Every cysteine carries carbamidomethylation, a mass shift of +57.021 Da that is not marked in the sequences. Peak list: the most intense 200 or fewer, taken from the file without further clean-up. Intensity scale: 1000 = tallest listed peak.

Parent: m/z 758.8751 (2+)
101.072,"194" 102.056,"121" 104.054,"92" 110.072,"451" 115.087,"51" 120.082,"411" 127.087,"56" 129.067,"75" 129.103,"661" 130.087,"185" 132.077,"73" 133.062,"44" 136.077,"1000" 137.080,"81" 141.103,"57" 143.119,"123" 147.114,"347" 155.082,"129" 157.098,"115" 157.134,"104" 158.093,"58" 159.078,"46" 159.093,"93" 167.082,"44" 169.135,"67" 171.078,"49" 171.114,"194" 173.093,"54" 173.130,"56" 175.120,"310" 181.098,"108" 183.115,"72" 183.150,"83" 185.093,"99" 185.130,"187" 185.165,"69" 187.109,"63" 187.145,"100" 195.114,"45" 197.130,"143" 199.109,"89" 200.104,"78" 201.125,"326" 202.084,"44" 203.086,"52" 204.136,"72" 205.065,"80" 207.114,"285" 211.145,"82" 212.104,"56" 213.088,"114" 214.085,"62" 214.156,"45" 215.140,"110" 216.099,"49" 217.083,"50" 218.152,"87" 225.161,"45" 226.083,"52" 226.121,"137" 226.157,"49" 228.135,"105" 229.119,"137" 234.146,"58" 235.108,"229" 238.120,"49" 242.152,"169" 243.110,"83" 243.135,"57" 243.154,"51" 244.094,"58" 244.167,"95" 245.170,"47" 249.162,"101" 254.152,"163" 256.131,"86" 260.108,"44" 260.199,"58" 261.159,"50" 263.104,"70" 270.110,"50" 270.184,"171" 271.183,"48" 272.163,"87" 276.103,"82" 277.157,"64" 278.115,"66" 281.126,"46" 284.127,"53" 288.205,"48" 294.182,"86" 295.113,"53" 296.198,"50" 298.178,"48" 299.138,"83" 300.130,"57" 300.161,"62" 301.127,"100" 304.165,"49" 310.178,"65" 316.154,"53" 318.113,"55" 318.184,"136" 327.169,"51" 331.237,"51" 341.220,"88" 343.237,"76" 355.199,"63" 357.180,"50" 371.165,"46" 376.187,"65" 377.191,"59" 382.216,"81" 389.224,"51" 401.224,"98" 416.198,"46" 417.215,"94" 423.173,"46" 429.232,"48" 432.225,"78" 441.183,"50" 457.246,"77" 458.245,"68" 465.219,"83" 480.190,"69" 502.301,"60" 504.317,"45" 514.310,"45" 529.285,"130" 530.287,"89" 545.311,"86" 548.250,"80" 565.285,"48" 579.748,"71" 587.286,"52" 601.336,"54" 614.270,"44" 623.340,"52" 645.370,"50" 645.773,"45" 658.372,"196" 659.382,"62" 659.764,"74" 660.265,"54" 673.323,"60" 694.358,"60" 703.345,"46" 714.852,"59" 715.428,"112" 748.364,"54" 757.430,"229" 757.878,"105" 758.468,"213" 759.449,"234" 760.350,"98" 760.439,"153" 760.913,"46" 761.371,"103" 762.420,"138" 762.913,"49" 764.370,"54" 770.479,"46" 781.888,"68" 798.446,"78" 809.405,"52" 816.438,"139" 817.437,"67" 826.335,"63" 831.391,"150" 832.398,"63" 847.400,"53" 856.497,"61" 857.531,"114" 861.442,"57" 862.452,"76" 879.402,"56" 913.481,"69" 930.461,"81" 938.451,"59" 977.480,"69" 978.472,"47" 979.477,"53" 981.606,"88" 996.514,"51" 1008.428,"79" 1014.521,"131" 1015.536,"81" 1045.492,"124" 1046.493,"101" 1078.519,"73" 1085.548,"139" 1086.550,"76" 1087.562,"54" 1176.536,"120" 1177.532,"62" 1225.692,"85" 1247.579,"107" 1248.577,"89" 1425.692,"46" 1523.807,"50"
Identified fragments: y1 +K (147.114); y2 +Y (310.178); y3 +F (457.246); y5 +SE (673.323); y7 +AS (831.391); y7 2+ (416.198); y8 +V (930.461); y9 +D (1045.492); y10 +M (1176.536); y11 +A (1247.579); b2 +VG (157.098); b3 +I (270.184); b4 +A (341.220); b6 +MD (587.286); y1-NH3 (130.087); a2 (129.103); GIA internal (242.152); AMD internal (318.113); immonium E (102.056); immonium M (104.054); immonium F (120.082); immonium Y (136.077); immonium Y M+1 (137.080); GIA internal M+1 (243.154); y7 M+1 (832.398); y9 M+1 (1046.493); y10 M+1 (1177.532); y11 M+1 (1248.577)
Sequences that fit:
1) VGIAMDVASSEFYK	99%
Mods: none
Calculated mass: 1515.7279 Da
Precursor error: +5.1 ppm
Intensity explained: 25%
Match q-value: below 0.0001
Order not fixed by the main ion series: V1-G2, A8-S9, S10-E11

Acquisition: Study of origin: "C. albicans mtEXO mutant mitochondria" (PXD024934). Source species: Candida albicans. The sample: material: isolated mitochondria; extract: FASP trypsin digest. The protein sample was treated with trypsin for digestion. MS instrument: LTQ Orbitrap Elite | fragmentation: HCD.